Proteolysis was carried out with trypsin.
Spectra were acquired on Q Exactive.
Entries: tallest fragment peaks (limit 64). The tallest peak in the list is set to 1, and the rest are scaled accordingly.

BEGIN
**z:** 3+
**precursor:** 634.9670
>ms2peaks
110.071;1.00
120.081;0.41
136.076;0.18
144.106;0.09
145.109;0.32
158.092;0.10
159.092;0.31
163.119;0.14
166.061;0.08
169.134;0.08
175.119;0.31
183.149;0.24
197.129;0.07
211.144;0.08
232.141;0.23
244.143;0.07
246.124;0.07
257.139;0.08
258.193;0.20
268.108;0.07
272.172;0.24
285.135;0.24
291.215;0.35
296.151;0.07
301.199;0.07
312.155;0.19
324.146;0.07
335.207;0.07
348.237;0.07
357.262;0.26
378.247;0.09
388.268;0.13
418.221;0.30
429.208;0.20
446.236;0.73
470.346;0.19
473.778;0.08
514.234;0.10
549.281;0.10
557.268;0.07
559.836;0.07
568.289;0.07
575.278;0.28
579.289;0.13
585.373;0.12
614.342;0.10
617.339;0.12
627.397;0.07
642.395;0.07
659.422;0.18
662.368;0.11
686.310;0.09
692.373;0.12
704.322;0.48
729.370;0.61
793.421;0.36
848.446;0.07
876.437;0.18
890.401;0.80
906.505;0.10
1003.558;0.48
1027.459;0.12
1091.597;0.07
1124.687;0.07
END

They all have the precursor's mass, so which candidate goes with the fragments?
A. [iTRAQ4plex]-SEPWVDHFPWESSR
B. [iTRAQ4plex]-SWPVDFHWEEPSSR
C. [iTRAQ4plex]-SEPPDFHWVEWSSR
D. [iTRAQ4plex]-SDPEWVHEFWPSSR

B. Counting the matched b and y ions gives 2 for A, 12 for B, 2 for C and 3 for D.

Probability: 0.99
Ion assignments: 110.071 [imm(H)], 120.081 [imm(F)], 145.109 [intact tag], 158.092 [y1-NH3], 159.092 [imm(W)], 169.134 [internal PV-CO], 175.119 [y1], 197.129 [internal PV], 232.141 [b1], 244.143 [y2-H2O], 257.139 [internal FH-CO], 285.135 [internal FH], 296.151 [internal HW-CO], 312.155 [internal PVD], 324.146 [internal HW], 418.221 [b2], 429.208 [y4-NH3], 446.236 [y4], 514.234 [y8++], 557.268 [y5-H2O], 575.278 [y5], 614.342 [b4], 686.310 [y6-H2O], 704.322 [y6], 729.370 [b5], 848.446 [a6], 876.437 [b6], 890.401 [y7], 1027.459 [y8]